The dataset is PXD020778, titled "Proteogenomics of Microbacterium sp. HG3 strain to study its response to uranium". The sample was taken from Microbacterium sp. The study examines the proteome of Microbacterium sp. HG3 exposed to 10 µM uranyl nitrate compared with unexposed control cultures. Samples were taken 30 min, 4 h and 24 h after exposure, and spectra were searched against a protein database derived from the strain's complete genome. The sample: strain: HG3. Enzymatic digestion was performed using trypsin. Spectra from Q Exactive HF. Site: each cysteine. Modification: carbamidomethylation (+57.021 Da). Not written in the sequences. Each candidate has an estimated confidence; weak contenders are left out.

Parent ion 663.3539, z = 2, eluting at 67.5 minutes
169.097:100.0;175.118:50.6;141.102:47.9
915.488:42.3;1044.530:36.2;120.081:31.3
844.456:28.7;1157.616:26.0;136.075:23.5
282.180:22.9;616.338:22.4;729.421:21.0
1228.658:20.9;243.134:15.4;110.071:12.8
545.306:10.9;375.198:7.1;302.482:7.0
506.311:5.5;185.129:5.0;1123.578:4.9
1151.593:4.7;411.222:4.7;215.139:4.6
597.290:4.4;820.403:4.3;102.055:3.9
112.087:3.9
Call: PALEADIAAVAER (confidence 99%)
PTMs: none
Backbone bonds with an ion: 10 of 12
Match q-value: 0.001
Precursor neutral mass: 1324.693 Da
Peak labels: 102.055 [imm(E)], 112.087 [imm(R-NH3)], 141.102 [a2], 169.097 [b2], 175.118 [y1], 185.129 [internal AL], 215.139 [internal LE-CO], 243.134 [internal LE], 282.180 [b3], 375.198 [y3], 411.222 [b4], 545.306 [y5], 597.290 [b6], 616.338 [y6], 729.421 [y7], 844.456 [y8], 915.488 [y9], 1044.530 [y10], 1151.593 [b12], 1157.616 [y11], 1228.658 [y12]